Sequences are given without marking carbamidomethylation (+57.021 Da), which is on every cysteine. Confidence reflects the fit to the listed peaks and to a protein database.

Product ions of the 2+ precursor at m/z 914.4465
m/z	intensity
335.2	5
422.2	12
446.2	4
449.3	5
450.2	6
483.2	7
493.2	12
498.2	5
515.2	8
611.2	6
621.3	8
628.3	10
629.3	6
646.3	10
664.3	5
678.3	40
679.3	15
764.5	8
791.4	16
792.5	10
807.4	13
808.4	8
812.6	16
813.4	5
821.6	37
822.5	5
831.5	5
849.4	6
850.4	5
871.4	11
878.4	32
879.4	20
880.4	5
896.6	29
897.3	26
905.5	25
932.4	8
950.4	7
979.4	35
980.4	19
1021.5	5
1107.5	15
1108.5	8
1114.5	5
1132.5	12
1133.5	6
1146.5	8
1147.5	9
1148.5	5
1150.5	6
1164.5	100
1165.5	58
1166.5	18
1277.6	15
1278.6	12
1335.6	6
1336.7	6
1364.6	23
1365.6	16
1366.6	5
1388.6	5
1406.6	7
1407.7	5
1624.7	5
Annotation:
| m/z | ion |
|---|---|
| 335.2 | y3 |
| 422.2 | y4 |
| 493.2 | y5 |
| 621.3 | y6 |
| 678.3 | y7 |
| 791.4 | y8 |
| 878.4 | y9 |
| 979.4 | y10 |
| 1107.5 | y11 |
| 1164.5 | y12 |
| 1277.6 | y13 |
| 1364.6 | y14 |
| 764.5 | y15^2 |
| 821.6 | y17^2 |
| 871.4 | y18^2 |
| 664.3 | b7 |
| 849.4 | b9 |
| 950.4 | b10 |
| 1150.5 | b12 |
| 1335.6 | b14 |
| 1406.6 | b15 |
| 1146.5 | y12-H2O |
| 1147.5 | y12-NH3 |
| 812.6 | y17-H2O^2 |
| 446.2 | b5-H2O |
| 646.3 | b7-H2O |
| 831.5 | b9-H2O |
| 932.4 | b10-H2O |
| 1132.5 | b12-H2O |
| 1388.6 | b15-H2O |
| 905.5 | precursor-H2O^2 |
| 679.3 | y7 iso1 |
| 792.5 | y8 iso1 |
| 879.4 | y9 iso1 |
| 980.4 | y10 iso1 |
| 1108.5 | y11 iso1 |
| 1148.5 | y12-NH3 iso1 |
| 1165.5 | y12 iso1 |
| 1278.6 | y13 iso1 |
| 1365.6 | y14 iso1 |
| 1407.7 | b15 iso1 |
Best hit: SVGGYSIGQTSLGQASMGK - 99%
PTMs: none | Elemental formula: C76H126N22O28S | Calculated mass: 1826.8833 Da | Error: -2.6 ppm | Bond coverage: 15 of 18 | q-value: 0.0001 | Neutral mass: 1826.878 Da

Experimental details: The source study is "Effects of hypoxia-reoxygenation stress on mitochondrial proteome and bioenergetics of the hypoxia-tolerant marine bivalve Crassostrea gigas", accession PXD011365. Organism: Magallana gigas. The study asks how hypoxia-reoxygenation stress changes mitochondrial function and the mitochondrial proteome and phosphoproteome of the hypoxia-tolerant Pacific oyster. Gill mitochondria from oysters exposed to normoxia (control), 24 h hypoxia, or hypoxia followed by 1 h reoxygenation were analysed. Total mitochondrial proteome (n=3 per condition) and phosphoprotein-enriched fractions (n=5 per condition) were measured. Experimental condition: material: gill mitochondria; extract: phosphoprotein-enriched mitochondrial proteins. Digested with trypsin. Fragmentation | CID. The fragment scans are low resolution (about ±0.5 m/z).